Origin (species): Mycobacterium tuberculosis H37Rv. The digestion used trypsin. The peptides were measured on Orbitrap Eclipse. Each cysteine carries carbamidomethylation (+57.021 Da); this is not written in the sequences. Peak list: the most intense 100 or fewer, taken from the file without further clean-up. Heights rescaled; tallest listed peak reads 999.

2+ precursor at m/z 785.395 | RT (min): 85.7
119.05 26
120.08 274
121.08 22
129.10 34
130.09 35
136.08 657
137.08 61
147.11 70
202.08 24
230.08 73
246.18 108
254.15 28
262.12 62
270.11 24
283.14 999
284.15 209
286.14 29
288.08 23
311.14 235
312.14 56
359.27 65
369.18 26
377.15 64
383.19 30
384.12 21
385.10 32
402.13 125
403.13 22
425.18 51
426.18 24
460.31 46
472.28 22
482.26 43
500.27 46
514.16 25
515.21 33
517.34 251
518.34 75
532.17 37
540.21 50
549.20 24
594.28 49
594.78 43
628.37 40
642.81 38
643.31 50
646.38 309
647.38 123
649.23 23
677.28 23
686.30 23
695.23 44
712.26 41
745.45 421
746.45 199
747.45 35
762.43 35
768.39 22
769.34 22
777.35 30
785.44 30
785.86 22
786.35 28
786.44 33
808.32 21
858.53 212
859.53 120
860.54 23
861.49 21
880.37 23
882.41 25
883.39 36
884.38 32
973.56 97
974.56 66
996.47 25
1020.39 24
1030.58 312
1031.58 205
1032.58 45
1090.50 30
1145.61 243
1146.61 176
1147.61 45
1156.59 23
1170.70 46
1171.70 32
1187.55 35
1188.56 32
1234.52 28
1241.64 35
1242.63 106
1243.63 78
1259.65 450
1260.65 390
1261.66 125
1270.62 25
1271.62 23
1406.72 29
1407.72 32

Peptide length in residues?
Peptide length = 14 residues.

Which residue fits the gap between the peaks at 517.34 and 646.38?
Delta = 129.04; match: glutamate (E) (residue mass 129.04).

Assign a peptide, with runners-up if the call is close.
* YFNDGDIVEGTIVK (secure)

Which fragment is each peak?
y1 (147.11) | y2 (246.18) | y3 (359.27) | y4 (460.31) | y5 (517.34) | y6 (646.38) | y7 (745.45) | y8 (858.53) | y9 (973.56) | y10 (1030.58) | y11 (1145.61) | y12 (1259.65) | y13 (1406.72) | b2 (311.14) | b3 (425.18) | b4 (540.21) | b6 (712.26) | y1-H2O (129.10) | y1-NH3 (130.09) | y6-H2O (628.37) | y12-H2O (1241.64) | y12-NH3 (1242.63) | b6-NH3 (695.23) | b7-NH3 (808.32) | a2 (283.14) | internal ND-CO (202.08) | internal ND (230.08) | internal FN (262.12) | internal DGD (288.08) | internal FND (377.15) | internal NDGD (402.13) | immonium F (120.08) | immonium Y (136.08) | immonium F iso1 (121.08) | immonium Y iso1 (137.08) | a2 iso1 (284.15) | b2 iso1 (312.14) | internal NDGD iso1 (403.13) | b3 iso1 (426.18) | y5 iso1 (518.34) | y6 iso1 (647.38) | y7 iso1 (746.45) | y7 iso2 (747.45) | y8 iso1 (859.53) | y8 iso2 (860.54) | y9 iso1 (974.56) | y10 iso1 (1031.58) | y10 iso2 (1032.58) | y11 iso1 (1146.61) | y11 iso2 (1147.61) | y12-NH3 iso1 (1243.63) | y12 iso1 (1260.65) | y12 iso2 (1261.66) | y13 iso1 (1407.72)
Probably mixed in: GDLPPPLPDDCFAR/2 at m/z 785.37, with b3 (286.14) | b4 (383.19) | y7 (880.37) | y9 (1090.50) | y10 (1187.55)